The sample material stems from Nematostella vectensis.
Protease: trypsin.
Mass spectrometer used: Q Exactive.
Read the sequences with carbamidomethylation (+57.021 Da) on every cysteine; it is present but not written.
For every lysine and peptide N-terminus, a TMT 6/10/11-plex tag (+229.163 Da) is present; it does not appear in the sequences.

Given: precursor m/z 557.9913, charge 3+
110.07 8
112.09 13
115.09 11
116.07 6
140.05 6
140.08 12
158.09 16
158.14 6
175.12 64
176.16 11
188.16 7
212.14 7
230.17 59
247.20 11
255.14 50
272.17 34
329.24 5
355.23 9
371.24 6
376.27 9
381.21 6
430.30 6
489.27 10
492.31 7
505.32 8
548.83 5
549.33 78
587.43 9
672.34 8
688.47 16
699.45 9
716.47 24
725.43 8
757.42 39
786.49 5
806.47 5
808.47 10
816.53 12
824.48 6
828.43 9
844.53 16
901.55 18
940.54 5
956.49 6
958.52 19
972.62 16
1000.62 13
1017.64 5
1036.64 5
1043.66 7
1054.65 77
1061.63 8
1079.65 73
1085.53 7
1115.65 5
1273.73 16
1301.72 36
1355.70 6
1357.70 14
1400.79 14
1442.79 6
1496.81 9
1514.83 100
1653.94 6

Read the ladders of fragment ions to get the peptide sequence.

The precursor, m/z 557.9913 with charge state 3+, has neutral mass 1670.952 Da.

Start at 19.018 (water plus a proton) and follow the y series from the C-terminus:
y1 175.12: +156.10 = R
y2 272.17: +97.05 = P
y3 371.24: +99.07 = V
y5 672.34: +301.10 = possibly D + W
y 828.43: +156.09 = possibly R, or G + V
y 956.49: +128.06 = Q
y 1085.53: +129.04 = E
Remainder from the last y ion to MH+: 586.43 = K(+229.16) with the terminal +229.16

b ladder, read from the N-terminal end, beginning with a proton (1.007):
b1 587.43: +586.42 = K(+229.16) with the terminal +229.16
b2 716.47: +129.04 = E
b3 844.53: +128.06 = Q
b4 901.55: +57.02 = G
b5 1000.62: +99.07 = V
b6 1115.65: +115.03 = D
b7 1301.72: +186.07 = W
b8 1400.79: +99.07 = V
(MH+ - H2O) less the final b ion: 253.16 = possibly P + R

KEQGVDWVPR is the matched peptide, and its calculated mass is 1670.951 Da.

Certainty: 99%
Peak labels: 112.09 immonium R-NH3, 158.09 y1-NH3, 175.12 y1, 230.17 intact tag, 255.14 y2-NH3, 272.17 y2, 371.24 y3, 587.43 b1, 672.34 y5, 688.47 a2, 699.45 b2-NH3, 716.47 b2, 816.53 a3, 828.43 y7, 844.53 b3, 901.55 b4, 956.49 y8, 972.62 a5, 1000.62 b5, 1085.53 y9, 1115.65 b6, 1273.73 a7, 1301.72 b7, 1400.79 b8